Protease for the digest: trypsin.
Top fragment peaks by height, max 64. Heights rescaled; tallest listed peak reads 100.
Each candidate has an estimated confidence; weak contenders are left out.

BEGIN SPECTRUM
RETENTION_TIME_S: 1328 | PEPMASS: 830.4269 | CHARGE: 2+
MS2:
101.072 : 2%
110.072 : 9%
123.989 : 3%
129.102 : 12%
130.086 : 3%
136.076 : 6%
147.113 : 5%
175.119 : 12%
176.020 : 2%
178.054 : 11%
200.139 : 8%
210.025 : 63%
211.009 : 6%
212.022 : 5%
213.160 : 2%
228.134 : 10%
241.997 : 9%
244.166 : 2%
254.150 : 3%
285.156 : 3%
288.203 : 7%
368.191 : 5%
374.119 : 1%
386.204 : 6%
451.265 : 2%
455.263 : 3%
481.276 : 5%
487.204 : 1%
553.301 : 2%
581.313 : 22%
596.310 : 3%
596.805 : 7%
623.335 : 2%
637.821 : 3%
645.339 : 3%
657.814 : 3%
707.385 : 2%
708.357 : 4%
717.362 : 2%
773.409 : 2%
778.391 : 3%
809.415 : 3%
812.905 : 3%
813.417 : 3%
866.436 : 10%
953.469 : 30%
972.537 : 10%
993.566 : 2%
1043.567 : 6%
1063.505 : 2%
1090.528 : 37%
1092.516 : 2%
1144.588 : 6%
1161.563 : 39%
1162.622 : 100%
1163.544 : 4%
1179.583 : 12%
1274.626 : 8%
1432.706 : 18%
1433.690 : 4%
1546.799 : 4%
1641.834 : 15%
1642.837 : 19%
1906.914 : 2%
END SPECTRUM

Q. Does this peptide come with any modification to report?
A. No, nothing to report.

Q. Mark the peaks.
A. 1161.563 -> y10 | 1090.528 -> y9 | 953.469 -> y8 | 1432.706 -> y13 | 175.119 -> y1 | 866.436 -> y7 | 228.134 -> b2 | 110.072 -> imm. H | 200.139 -> a2 | 288.203 -> y2 | 386.204 -> b4 | 136.076 -> imm. Y | 481.276 -> b5-18 | 368.191 -> b4-18 | 708.357 -> y5 | 809.415 -> y6 | 637.821 -> y11^2 | 285.156 -> b3 | 1063.505 -> b11-17 | 101.072 -> imm. Q | 553.301 -> b6-17 | 707.385 -> b7 | 451.265 -> y3 | 773.409 -> y14^2

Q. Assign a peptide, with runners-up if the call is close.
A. NLGTIAHSGTQEYLR (very high, 99%)

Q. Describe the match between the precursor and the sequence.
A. Calculation gives m/z 830.4261, hence an error of +1.0 ppm.